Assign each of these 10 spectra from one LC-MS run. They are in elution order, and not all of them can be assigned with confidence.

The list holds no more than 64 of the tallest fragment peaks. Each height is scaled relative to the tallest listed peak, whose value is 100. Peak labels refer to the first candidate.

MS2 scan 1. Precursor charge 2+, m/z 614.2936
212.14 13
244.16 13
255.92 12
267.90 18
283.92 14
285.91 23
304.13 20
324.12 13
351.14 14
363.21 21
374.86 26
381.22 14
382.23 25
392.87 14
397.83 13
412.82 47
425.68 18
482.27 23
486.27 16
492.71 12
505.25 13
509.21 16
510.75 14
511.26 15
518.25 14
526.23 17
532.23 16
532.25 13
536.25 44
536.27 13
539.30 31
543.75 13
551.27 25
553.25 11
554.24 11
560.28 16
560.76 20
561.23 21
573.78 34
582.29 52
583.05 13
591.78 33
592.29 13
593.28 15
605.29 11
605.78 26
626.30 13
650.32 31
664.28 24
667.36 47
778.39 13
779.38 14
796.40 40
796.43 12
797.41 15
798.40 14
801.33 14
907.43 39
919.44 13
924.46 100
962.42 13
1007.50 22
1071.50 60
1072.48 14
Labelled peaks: 244.16 (y2 +PK) | 381.22 (y3 +H) | 482.27 (y4 +T) | 539.30 (y5 +G) | 667.36 (y6 +Q) | 796.40 (y7 +E) | 924.46 (y8 +Q) | 1071.50 (y9 +M[+15.9949]) | 536.25 (y9^2+) | 304.13 (b2 +[+57.0215]-VM[+15.9949]) | 561.23 (b4 +QE) | 492.71 (b8^2+) | 363.21 (y3-H2O) | 650.32 (y6-NH3) | 778.39 (y7-H2O) | 779.38 (y7-NH3) | 907.43 (y8-NH3) | 1007.50 (y9-CH4SO) | 532.23 (b9-H2O^2+) | 582.29 (precursor-CH4SO^2+) | 605.29 (precursor-H2O^2+) | 605.78 (precursor-NH3^2+)
Ranked matches:
1) [+57.0215]-VM[+15.9949]QEQGTHPK, probability 85%

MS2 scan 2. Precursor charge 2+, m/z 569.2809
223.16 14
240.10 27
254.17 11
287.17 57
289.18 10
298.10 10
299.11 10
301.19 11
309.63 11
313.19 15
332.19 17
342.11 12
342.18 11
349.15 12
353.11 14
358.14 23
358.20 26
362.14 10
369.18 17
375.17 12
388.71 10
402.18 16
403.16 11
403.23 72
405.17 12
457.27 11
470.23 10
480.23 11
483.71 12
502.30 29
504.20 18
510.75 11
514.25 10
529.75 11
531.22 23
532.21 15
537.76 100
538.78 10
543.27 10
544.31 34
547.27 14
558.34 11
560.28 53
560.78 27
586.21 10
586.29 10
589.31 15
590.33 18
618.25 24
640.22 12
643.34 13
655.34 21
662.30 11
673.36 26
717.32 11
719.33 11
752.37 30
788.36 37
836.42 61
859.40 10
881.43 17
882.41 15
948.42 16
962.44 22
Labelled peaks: 332.19 (y3 +AKN) | 403.23 (y4 +A) | 502.30 (y5 +V) | 881.43 (y8 +YES) | 240.10 (b2-NH3) | 402.18 (b3-H2O) | 403.16 (b3-NH3) | 531.22 (b4-H2O) | 532.21 (b4-NH3) | 618.25 (b5-H2O) | 717.32 (b6-H2O) | 788.36 (b7-H2O) | 859.40 (b8-H2O) | 560.28 (precursor-H2O^2+) | 560.78 (precursor-NH3^2+)
Ranked matches:
1) QQYESVAAKN, probability 85%

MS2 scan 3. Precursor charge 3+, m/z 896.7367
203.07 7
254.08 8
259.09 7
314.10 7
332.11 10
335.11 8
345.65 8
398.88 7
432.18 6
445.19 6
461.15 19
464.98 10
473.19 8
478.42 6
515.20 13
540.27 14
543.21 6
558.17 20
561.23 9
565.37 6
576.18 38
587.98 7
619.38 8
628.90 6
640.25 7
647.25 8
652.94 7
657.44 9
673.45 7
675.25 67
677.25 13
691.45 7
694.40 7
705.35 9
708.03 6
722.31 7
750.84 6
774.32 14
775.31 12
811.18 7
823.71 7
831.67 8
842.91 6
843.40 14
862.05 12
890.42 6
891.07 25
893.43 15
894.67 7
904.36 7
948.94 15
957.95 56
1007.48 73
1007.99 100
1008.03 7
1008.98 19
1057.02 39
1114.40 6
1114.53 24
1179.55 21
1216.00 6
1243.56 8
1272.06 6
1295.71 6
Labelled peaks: 842.91 (y14^2+) | 893.43 (y15^2+ +T) | 957.95 (y16^2+ +E) | 1007.48 (y17^2+ +V) | 1057.02 (y18^2+ +V) | 1114.53 (y19^2+ +D) | 1243.56 (y21^2+ +EE) | 203.07 (b2 +DS) | 332.11 (b3 +E) | 461.15 (b4 +E) | 576.18 (b5 +D) | 675.25 (b6 +V) | 774.32 (b7 +V) | 948.94 (y16-H2O^2+) | 314.10 (b3-H2O) | 558.17 (b5-H2O) | 647.25 (a6) | 891.07 (precursor-NH3^3+) | 473.19 (int(EEDV)) | 1007.99 (y17^2+ isotope)
Ranked matches:
1) DSEEDVVETPAVSHDEHTH[+57.0215]QEIK, probability 10%
2) DSEEDVVETPAVSHDEH[+57.0215]THQEIK, probability 10%
3) DSEEDVVETPAVSH[+57.0215]DEHTHQEIK, probability 10%
The doubt is over which residue is modified.

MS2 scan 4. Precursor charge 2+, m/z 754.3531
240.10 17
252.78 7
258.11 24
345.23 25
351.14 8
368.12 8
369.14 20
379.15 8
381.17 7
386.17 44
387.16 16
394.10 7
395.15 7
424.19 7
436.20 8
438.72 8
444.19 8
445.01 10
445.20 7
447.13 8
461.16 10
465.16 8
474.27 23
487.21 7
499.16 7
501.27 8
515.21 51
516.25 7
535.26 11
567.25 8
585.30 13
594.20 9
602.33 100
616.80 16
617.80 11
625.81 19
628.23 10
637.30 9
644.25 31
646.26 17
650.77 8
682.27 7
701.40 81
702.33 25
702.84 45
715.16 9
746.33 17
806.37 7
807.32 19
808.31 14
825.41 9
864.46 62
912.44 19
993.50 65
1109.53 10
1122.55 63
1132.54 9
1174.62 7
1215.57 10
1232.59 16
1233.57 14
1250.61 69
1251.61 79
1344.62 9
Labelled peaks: 345.23 (y3 +GIR) | 474.27 (y4 +E) | 602.33 (y5 +Q) | 701.40 (y6 +V) | 864.46 (y7 +Y) | 993.50 (y8 +E) | 1122.55 (y9 +E) | 1250.61 (y10 +Q) | 625.81 (y10^2+) | 258.11 (b2 +[+57.0215]-AE) | 386.17 (b3 +Q) | 515.21 (b4 +E) | 644.25 (b5 +E) | 807.32 (b6 +Y) | 585.30 (y5-NH3) | 1232.59 (y10-H2O) | 1233.57 (y10-NH3) | 616.80 (y10-H2O^2+) | 240.10 (b2-H2O) | 369.14 (b3-NH3) | 1251.61 (y10 isotope)
Ranked matches:
1) [+57.0215]-AEQEEYVQEGIR, probability 75%

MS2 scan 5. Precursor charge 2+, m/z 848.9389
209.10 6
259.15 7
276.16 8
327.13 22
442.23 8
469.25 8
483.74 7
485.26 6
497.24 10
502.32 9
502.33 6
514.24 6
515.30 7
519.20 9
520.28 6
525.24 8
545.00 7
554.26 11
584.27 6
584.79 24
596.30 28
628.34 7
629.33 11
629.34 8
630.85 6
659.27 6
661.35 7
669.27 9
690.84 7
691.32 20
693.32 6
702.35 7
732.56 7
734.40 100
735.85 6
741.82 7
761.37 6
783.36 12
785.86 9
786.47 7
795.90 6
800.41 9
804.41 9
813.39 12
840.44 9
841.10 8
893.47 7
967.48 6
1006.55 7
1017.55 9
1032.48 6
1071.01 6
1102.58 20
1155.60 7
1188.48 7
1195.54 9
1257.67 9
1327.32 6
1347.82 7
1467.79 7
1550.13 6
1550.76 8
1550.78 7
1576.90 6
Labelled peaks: 276.16 (y2 +EK) | 502.32 (y4 +LL) | 893.47 (y7 +NNY) | 1006.55 (y8 +I) | 1257.67 (y11 +GGH) | 629.33 (y11^2+) | 1467.79 (y13 +PI) | 734.40 (y13^2+) | 327.13 (b3 +[+57.0215]-GDP) | 497.24 (b5 +IG) | 554.26 (b6 +G) | 691.32 (b7 +H) | 804.41 (b8 +I) | 1032.48 (b10 +NN) | 1195.54 (b11 +Y) | 1550.76 (b14 +LLE) | 702.35 (b13-H2O^2+) | 840.44 (precursor-NH3^2+)
Ranked matches:
1) [+57.0215]-GDPIGGHINNYLLEK, probability 70%

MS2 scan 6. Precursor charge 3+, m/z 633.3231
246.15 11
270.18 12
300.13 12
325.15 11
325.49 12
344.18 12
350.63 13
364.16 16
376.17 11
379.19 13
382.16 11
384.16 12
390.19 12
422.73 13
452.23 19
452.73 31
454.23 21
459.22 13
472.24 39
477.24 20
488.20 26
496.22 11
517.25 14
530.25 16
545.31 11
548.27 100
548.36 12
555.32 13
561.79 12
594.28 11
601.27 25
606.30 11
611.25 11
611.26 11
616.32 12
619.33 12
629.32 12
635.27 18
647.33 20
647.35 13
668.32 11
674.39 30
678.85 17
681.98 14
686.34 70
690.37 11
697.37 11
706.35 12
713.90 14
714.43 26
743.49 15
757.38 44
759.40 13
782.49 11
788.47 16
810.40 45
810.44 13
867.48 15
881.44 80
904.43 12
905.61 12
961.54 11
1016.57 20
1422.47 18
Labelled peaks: 390.19 (y3 +DQK) | 548.27 (y5 +GT) | 647.33 (y6 +V) | 810.40 (y7 +Y) | 881.44 (y8 +A) | 270.18 (b2 +[+57.0215]-VL) | 472.24 (b4 +SD) | 686.34 (b6 +VD) | 757.38 (b7 +A) | 904.43 (b8 +F) | 530.25 (y5-H2O) | 629.32 (y6-H2O) | 454.23 (b4-H2O) | 668.32 (b6-H2O)
Ranked matches:
1) [+57.0215]-VLSDVDAFIAYVGTDQK, probability 75%

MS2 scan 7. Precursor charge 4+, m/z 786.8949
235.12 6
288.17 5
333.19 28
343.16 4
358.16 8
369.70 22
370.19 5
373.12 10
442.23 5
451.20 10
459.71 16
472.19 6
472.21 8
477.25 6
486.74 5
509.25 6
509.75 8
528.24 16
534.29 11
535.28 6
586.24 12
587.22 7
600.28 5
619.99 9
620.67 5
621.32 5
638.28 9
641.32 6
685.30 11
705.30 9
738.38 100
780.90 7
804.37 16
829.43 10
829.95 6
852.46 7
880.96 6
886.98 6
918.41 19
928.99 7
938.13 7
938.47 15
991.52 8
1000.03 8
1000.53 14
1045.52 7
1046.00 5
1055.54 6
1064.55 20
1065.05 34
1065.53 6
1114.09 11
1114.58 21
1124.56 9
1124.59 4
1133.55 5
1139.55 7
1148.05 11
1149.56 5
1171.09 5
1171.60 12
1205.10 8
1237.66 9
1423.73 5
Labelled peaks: 528.24 (y4) | 641.32 (y5 +L) | 738.38 (y6 +P) | 369.70 (y6^2+) | 1124.56 (y9 +SWL) | 1237.66 (y10 +L) | 1423.73 (y11 +W) | 780.90 (y12^2+ +H) | 829.43 (y13^2+ +P) | 1000.03 (y16^2+ +EVL) | 1064.55 (y17^2+ +E) | 1114.09 (y18^2+ +V) | 1171.09 (y19^2+ +N) | 938.13 (y23^3+) | 333.19 (b2 +[+57.0215]-FK) | 705.30 (b5 +PDC[+57.0215]) | 804.37 (b6 +V) | 918.41 (b7 +N) | 459.71 (b7^2+) | 509.25 (b8^2+ +V) | 638.28 (b10^2+ +EE) | 991.52 (y16-NH3^2+) | 1055.54 (y17-H2O^2+) | 451.20 (b7-NH3^2+) | 1045.52 (b17-H2O^2+) | 1046.00 (b17-NH3^2+) | 235.12 (int(PH)) | 343.16 (int(NVE)) | 358.16 (int(VEE)) | 373.12 (int(PDC[+57.0215])) | 442.23 (int(VNVE)) | 472.19 (int(PDC[+57.0215]V)) | 472.21 (int(NVEE)) | 477.25 (int(PLHE)) | 534.29 (int(LPHW)) | 621.32 (int(PHWLS)) | 685.30 (int(PDC[+57.0215]VNV)) | 938.47 (y23^3+ isotope) | 1000.53 (y16^2+ isotope) | 1065.05 (y17^2+ isotope) | 1114.58 (y18^2+ isotope)
Ranked matches:
1) [+57.0215]-FKPDC[+57.0215]VNVEEVLPHWLSWLPLHEDK, probability 70%

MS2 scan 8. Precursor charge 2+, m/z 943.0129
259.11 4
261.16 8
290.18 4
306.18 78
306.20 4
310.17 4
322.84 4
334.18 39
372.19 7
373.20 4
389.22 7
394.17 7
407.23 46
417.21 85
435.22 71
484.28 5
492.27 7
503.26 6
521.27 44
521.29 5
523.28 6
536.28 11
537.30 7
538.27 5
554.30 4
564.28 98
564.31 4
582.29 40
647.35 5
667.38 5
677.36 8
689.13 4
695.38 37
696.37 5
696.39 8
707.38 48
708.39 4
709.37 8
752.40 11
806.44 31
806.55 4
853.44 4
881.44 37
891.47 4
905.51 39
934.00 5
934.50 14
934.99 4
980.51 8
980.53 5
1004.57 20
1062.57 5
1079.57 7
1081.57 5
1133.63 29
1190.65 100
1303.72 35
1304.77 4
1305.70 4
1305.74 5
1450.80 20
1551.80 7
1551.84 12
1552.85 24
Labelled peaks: 310.17 (y2 +YK) | 407.23 (y3 +P) | 521.27 (y4 +N) | 707.38 (y6 +SV) | 806.44 (y7 +V) | 905.51 (y8 +V) | 1004.57 (y9 +V) | 1133.63 (y10 +E) | 1190.65 (y11 +G) | 1303.72 (y12 +I) | 1450.80 (y13 +F) | 1551.84 (y14 +T) | 334.18 (b2 +[+57.0215]-IY) | 435.22 (b3 +T) | 582.29 (b4 +F) | 695.38 (b5 +I) | 752.40 (b6 +G) | 881.44 (b7 +E) | 980.51 (b8 +V) | 1079.57 (b9 +V) | 389.22 (y3-H2O) | 417.21 (b3-H2O) | 564.28 (b4-H2O) | 677.36 (b5-H2O) | 306.18 (a2) | 554.30 (a4) | 667.38 (a5) | 853.44 (a7) | 934.00 (precursor-H2O^2+) | 934.50 (precursor-NH3^2+) | 261.16 (int(FI))
Ranked matches:
1) [+57.0215]-IYTFIGEVVVSVNPYK, probability 75%

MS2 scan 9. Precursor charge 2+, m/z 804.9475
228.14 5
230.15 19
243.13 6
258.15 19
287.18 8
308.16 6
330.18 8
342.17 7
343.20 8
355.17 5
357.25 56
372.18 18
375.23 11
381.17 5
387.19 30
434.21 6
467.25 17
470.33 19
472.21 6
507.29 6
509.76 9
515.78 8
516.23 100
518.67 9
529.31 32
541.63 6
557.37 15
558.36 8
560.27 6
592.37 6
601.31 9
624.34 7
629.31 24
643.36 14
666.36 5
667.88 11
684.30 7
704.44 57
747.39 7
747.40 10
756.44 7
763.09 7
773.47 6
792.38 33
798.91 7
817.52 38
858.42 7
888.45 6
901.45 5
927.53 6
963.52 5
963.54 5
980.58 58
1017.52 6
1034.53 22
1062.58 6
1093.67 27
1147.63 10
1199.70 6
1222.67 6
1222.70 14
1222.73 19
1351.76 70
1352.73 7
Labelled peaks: 357.25 (y3 +PIK) | 470.33 (y4 +L) | 557.37 (y5 +S) | 704.44 (y6 +F) | 817.52 (y7 +L) | 980.58 (y8 +Y) | 1093.67 (y9 +I) | 1222.70 (y10 +E) | 1351.76 (y11 +E) | 258.15 (b2 +[+57.0215]-SL) | 387.19 (b3 +E) | 516.23 (b4 +E) | 629.31 (b5 +I) | 792.38 (b6 +Y) | 963.54 (y8-NH3) | 230.15 (a2) | 243.13 (int(LE)) | 372.18 (int(LEE))
Ranked matches:
1) [+57.0215]-SLEEIYLFSLPIK, probability 70%

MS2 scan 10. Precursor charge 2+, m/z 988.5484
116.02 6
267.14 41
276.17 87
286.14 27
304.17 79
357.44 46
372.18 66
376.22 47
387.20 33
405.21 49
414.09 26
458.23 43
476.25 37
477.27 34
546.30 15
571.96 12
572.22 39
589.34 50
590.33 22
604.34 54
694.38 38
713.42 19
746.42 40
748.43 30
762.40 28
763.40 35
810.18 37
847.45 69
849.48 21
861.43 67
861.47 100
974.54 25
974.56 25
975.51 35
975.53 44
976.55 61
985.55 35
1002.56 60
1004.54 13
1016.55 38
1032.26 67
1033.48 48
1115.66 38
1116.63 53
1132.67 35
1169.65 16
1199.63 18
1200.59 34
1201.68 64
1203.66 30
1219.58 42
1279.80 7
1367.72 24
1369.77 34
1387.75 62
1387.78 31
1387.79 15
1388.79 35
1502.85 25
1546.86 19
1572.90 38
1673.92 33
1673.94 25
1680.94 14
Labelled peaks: 762.40 (y7) | 861.47 (y8 +V) | 974.54 (y9 +L) | 1201.68 (y11 +NL) | 1387.75 (y12 +W) | 694.38 (y12^2+) | 304.17 (b2 +[+57.0215]-FV) | 405.21 (b3 +T) | 476.25 (b4 +A) | 589.34 (b5 +I) | 1002.56 (b8 +WNL) | 1369.77 (y12-H2O) | 387.20 (b3-H2O) | 458.23 (b4-H2O) | 276.17 (a2)
Ranked matches:
1) [+57.0215]-FVTAIWNLLVTTGQEVK, probability 75%

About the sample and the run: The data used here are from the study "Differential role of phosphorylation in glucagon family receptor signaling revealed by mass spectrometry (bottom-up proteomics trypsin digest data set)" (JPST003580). Sample origin: Homo sapiens. Recorded for this sample: strain: FreeStyle 293-F; material: cells; treatment: vehicle (DMSO); time: 10 min. Proteins were subjected to digestion with trypsin.